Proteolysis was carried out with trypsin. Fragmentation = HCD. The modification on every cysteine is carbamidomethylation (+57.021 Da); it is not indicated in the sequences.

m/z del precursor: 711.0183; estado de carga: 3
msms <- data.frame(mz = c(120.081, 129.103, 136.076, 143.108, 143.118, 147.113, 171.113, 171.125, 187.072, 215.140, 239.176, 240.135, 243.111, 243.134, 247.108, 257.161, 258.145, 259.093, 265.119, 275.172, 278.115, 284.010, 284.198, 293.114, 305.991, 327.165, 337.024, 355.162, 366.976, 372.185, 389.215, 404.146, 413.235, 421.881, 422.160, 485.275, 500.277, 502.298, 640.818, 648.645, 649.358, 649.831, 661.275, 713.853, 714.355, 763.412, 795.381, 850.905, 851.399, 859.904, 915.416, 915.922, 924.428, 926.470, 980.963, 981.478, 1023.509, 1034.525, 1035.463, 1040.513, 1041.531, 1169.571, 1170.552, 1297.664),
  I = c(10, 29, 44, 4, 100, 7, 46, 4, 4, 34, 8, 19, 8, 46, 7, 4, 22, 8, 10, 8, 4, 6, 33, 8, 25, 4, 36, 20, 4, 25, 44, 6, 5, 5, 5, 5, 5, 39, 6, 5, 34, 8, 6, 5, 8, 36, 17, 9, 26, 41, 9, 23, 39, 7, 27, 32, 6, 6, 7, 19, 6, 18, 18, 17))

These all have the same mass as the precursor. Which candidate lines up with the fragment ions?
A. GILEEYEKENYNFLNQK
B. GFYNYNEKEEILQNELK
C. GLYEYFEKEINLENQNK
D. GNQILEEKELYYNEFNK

Option: A; peptide: GILEEYEKENYNFLNQK. Matching b and y ions: 18 for A, 1 for B, 4 for C and 3 for D.

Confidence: near certain, 99%
Peak identities: 147.113 (y_1 +K), 275.172 (y_2 +Q), 389.215 (y_3 +N), 502.298 (y_4 +L), 649.358 (y_5 +F), 763.412 (y_6 +N), 926.470 (y_7 +Y), 1040.513 (y_8 +N), 1169.571 (y_9 +E), 1297.664 (y_10 +K), 713.853 (y_11++ +E), 795.381 (y_12++ +Y), 859.904 (y_13++ +E), 924.428 (y_14++ +E), 980.963 (y_15++ +L), 171.113 (b_2 +GI), 284.198 (b_3 +L), 413.235 (b_4 +E), 129.103 (y_1-H2O), 257.161 (y_2-H2O), 258.145 (y_2-NH3), 372.185 (y_3-NH3), 485.275 (y_4-NH3), 640.818 (y_10-NH3++), 850.905 (y_13-H2O++), 851.399 (y_13-NH3++), 915.416 (y_14-H2O++), 915.922 (y_14-NH3++), 143.118 (a_2), 215.140 (int. LE-CO), 243.111 (int. NQ), 243.134 (int. LE), 259.093 (int. EE), 265.119 (int. EY-CO), 278.115 (int. NY), 293.114 (int. EY), 404.146 (int. EEY-H2O), 422.160 (int. EEY), 120.081 (imm(F)), 136.076 (imm(Y)), 714.355 (y_11++ isotope)